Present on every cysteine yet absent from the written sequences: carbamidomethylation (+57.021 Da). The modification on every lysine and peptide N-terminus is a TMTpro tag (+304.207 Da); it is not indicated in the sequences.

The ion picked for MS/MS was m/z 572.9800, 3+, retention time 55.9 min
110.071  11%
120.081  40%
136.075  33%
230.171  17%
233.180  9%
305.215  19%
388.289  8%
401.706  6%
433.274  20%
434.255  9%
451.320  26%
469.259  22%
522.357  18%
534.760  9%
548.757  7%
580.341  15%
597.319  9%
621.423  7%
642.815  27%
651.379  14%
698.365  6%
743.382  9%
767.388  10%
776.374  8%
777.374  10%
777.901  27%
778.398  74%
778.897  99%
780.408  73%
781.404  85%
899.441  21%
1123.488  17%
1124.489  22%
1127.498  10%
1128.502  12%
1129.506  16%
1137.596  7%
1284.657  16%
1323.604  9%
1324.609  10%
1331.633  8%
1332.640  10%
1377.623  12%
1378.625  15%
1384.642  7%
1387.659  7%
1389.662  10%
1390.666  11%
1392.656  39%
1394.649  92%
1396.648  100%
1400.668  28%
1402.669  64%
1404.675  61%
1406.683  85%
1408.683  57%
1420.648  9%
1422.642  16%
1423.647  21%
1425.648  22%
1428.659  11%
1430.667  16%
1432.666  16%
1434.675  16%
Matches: no peptide assigned

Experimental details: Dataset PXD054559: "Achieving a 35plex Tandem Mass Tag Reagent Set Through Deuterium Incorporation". Organism of origin: Homo sapiens. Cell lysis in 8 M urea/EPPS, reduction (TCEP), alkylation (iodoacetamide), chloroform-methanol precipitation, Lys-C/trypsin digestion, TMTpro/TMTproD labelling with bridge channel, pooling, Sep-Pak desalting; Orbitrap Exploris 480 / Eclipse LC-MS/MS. The sample: material: cells. Cleaved with trypsin. Precursors were fragmented using HCD.